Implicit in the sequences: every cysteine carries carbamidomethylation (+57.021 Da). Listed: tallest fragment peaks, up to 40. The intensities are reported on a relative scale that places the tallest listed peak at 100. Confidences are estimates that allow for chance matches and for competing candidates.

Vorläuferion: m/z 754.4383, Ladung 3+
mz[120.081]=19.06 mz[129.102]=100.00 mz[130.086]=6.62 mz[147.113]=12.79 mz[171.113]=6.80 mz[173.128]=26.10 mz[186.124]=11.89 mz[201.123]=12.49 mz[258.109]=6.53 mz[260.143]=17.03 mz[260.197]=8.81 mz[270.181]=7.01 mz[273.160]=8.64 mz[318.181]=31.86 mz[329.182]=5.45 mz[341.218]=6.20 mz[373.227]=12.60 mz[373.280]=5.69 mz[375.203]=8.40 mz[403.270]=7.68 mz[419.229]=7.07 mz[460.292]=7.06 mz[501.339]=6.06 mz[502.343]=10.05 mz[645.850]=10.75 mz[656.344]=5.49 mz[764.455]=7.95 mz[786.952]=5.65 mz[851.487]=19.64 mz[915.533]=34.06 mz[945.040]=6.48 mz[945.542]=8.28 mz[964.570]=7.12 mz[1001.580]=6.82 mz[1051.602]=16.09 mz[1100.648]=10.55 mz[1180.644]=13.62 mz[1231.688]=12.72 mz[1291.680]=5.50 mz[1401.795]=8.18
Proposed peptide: MKIGFIGLGIMGKPMSLNLLK
Confidence in the match: 0.90
Lower-ranked matches: none in contention
Mods: none
Monoisotopic mass: 2260.2873 Da
Matched intensity: 61%
Bonds covered: 9 of 20
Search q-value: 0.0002
Observed mass: 2260.293 Da
Peaks accounted for: y1 (147.113), y2 (260.197), y3 (373.280), y8 (915.533), y10 (1100.648), y11 (1231.688), y13 (1401.795), y18++ (945.040), y19++ (1001.580), b2 (260.143), b3 (373.227), y1-H2O (129.102), y1-NH3 (130.086), int IGF (318.181), int LNL (341.218), int GFIG (375.203), int PMSLNL (656.344), imm. F (120.081), y18++ M+1 (945.542)
Further peaks fit a co-eluting peptide: SLQESLSYLDLLK, 2+, precursor 754.91. Ions: b2 (201.123), b3 (329.182), y6 (764.455), y7 (851.487), y8 (964.570), y9 (1051.602), y10 (1180.644)

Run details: Proteins were digested with trypsin. Spectra from Orbitrap Exploris 480, fragmentation method HCD.